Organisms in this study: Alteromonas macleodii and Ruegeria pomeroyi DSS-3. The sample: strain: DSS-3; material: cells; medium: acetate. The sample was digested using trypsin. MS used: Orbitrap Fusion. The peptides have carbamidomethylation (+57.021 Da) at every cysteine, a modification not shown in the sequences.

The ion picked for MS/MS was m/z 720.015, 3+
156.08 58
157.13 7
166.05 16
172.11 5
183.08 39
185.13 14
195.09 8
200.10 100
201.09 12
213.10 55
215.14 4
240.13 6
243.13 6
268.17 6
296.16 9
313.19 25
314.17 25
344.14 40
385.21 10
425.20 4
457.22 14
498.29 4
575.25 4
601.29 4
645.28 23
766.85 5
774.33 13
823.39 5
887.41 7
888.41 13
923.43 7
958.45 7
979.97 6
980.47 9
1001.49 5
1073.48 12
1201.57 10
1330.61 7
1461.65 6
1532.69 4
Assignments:
mz,ion
156.08,y1
213.10,y2
344.14,y3
457.22,y4
645.28,y6
774.33,y7
887.41,y8
958.45,y9
1073.48,y10
1201.57,y11
601.29,y11^2+
1330.61,y12
1461.65,y13
1532.69,y14
766.85,y14^2+
823.39,y15^2+
923.43,y17^2+
979.97,y18^2+
200.10,b2
313.19,b3
195.09,y2-H2O
183.08,b2-NH3
296.16,b3-NH3
172.11,a2
157.13,int(LA-CO)
185.13,int(LA)
201.09,int(AE)
215.14,int(EL-CO)
243.13,int(EL)
314.17,int(LAE)
385.21,int(AELA)
980.47,y18^2+ isotope
Proposed peptide: AQLAELAMEKDALEGMIMGH 0.99
Chemical formula: C91H152N24O30S3; Monoisotopic mass: 2157.0268 Da; Bond coverage: 16 of 19; Measured neutral mass: 2157.023 Da; Order taken from the database: A1-Q2, A4-E5, G15-M16